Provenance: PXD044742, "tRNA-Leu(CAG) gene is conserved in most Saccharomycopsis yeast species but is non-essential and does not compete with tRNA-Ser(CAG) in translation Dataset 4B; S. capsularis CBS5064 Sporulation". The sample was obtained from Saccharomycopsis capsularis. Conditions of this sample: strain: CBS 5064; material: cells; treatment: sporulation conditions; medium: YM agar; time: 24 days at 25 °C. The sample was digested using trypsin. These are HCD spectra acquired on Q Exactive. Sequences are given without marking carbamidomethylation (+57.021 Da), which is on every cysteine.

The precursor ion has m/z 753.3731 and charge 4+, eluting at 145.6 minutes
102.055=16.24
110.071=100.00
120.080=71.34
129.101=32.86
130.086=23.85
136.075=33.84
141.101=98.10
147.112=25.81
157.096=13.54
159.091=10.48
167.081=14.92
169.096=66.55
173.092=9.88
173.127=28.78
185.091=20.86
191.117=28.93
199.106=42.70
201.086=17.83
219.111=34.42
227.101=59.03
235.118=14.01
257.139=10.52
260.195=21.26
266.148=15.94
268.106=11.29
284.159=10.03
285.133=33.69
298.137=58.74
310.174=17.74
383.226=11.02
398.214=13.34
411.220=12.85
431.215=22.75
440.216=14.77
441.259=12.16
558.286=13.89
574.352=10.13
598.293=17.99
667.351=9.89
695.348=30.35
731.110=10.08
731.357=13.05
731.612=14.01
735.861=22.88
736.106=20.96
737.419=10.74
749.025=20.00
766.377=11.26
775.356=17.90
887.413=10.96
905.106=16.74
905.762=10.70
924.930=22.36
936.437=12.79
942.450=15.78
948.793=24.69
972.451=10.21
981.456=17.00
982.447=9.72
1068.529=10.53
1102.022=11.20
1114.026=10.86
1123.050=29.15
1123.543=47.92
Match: APEALFHPSVLGLESAGIDETTYNSILK + a calcium ion in place of two protons (+37.947 Da) (site open) [low]
Fragment matches:
ion	m/z
y(1)	147.112
y(2)	260.195
y(5)	574.352
y(6)	737.419
y(14)++	775.356
y(17)++	924.930
y(18)++	981.456
y(21)++	1123.050
y(25)+++	905.106
b(2)	169.096
b(3)	298.137
b(7)	766.377
y(1)-H2O	129.101
y(1)-NH3	130.086
y(7)-NH3++	411.220
y(16)-H2O++	887.413
y(18)-H2O++	972.451
y(21)-H2O++	1114.026
a(2)	141.101
internal PS-CO	157.096
internal PS-H2O	167.081
internal EA-CO	173.092
internal PS	185.091
internal PE-CO	199.106
internal EA	201.086
internal PE	227.101
internal HP	235.118
internal FH-CO	257.139
internal PSV-H2O	266.148
internal PSV	284.159
internal FH	285.133
internal LFH	398.214
internal PEALF	558.286
internal PEALFH	695.348
immonium E	102.055
immonium H	110.071
immonium F	120.080
immonium Y	136.075
y(21)++ 13C	1123.543